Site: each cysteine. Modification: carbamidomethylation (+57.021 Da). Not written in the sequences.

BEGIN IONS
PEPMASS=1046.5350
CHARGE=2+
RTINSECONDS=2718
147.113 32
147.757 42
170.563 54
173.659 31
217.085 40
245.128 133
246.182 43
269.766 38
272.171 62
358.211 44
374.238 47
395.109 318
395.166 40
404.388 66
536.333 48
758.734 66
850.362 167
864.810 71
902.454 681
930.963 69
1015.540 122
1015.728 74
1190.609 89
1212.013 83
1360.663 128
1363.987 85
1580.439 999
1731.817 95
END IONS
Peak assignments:
- 147.11: y(1) +K
- 246.18: y(2) +V
- 374.24: y(4) +GA
- 902.45: y(9)
- 1015.54: y(10) +I
- 1360.66: y(13) +SEE
- 1190.61: b(10)
- 358.21: PFL internal
Candidate sequences:
- VKPFLM[Oxidation]SEEIPSDQTGAVK | high, 90%
Theoretical neutral mass: 2091.0558 Da
Precursor error: -0.2 ppm
Explained intensity: 31%
Bonds covered: 6 of 18
Observed mass: 2091.055 Da
Order not fixed by the main ion series: V1-M6, S7-E9, P11-T15, G16-A17

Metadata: The material is from Schistosoma mansoni. Conditions of this sample: material: esophageal fragment of adult worm; time: adult, 45 days after mouse infection. Enzyme: trypsin. Instrument for these spectra: Q Exactive HF.